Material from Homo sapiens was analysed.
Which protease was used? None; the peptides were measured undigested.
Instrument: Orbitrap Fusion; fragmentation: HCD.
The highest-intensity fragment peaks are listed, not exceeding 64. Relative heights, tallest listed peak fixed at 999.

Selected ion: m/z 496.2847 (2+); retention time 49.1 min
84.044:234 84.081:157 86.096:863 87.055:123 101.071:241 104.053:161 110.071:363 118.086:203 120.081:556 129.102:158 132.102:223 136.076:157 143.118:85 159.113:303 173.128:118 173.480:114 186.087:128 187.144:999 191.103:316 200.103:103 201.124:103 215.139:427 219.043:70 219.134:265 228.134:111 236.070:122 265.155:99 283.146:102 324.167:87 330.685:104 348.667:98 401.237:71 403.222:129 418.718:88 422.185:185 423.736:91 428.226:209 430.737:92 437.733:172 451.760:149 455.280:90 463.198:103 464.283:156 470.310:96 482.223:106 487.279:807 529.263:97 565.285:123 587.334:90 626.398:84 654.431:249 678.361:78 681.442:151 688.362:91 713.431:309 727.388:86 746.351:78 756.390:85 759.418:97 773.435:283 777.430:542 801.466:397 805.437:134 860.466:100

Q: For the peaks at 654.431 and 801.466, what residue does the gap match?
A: The observed gap, 147.035, agrees with the residue mass of methionine (M) with oxidation, 147.035.

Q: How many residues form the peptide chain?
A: 9 amino acid residues.

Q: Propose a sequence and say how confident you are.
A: TLVRALM[+15.9949]TA, 99%

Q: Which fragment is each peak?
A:
mz,ion
187.144,a2
86.096,Imm-L/I
487.279,parent-H2O++
777.430,y7
215.139,b2
801.466,b7
191.103,y2
713.431,y7-CH4SO
654.431,b6
104.053,Imm-M
464.283,parent-CH4SO++
451.760,b8++
759.418,y7-H2O
470.310,b4
678.361,y6
401.237,b7++

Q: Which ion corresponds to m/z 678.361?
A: Identity of m/z 678.361: y6 - the last 6 residues (RALMTA), charge 1+.

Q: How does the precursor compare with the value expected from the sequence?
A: +1.7 ppm, based on a calculated m/z of 496.2839.

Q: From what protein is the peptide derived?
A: Eukaryotic translation initiation factor 4 gamma 1 (EIF4G1, Q04637), residues 1477 to 1485.